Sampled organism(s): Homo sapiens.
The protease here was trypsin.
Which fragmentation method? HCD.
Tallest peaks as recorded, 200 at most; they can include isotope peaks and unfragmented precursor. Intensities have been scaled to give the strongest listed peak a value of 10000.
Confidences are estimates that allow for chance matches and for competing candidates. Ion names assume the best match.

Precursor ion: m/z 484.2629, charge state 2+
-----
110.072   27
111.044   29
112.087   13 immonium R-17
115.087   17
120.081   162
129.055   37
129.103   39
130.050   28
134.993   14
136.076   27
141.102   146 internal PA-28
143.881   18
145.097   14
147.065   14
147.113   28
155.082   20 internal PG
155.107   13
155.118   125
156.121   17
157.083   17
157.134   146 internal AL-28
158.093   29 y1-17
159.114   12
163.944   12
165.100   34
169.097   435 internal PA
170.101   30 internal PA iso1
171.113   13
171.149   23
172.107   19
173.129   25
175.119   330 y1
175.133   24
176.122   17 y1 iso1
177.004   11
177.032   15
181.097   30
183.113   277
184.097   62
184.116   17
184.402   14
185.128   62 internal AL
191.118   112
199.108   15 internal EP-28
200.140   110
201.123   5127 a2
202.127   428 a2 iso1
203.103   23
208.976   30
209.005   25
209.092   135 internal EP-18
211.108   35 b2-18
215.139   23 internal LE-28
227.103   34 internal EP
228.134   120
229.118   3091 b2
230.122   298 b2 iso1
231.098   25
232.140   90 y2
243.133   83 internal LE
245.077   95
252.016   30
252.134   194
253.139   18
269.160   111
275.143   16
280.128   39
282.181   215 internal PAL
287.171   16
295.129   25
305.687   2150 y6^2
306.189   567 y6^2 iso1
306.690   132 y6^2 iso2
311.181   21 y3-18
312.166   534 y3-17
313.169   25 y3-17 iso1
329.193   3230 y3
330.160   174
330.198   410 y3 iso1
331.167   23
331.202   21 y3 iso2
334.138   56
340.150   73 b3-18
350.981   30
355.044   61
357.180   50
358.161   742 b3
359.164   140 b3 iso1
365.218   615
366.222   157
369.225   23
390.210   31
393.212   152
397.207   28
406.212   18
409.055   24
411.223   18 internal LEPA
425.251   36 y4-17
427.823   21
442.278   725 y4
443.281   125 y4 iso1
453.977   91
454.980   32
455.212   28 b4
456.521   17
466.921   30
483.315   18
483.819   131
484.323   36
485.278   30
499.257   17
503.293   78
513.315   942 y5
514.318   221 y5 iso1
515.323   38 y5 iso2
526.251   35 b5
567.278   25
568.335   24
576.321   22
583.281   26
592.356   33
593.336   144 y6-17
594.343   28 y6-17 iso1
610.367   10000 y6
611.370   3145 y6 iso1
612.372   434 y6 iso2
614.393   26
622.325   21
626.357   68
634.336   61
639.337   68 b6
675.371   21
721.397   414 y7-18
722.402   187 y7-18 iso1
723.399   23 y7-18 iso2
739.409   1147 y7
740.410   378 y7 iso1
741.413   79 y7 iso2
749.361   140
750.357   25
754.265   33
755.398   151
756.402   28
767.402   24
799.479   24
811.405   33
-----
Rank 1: N[+0.9840]LEPALPGR 99%
Mods: deamidation on N1
Chemical formula: C42H70N12O14
Theoretical neutral mass: 966.5134 Da
Precursor error: -2.3 ppm
Explained intensity: 88%
Backbone bonds with an ion: 7 of 8
From protein: Mortality factor 4-like protein 2 (MORF4L2, Q15014)
Species: Homo sapiens
Order not shown by the fragments: N1-L2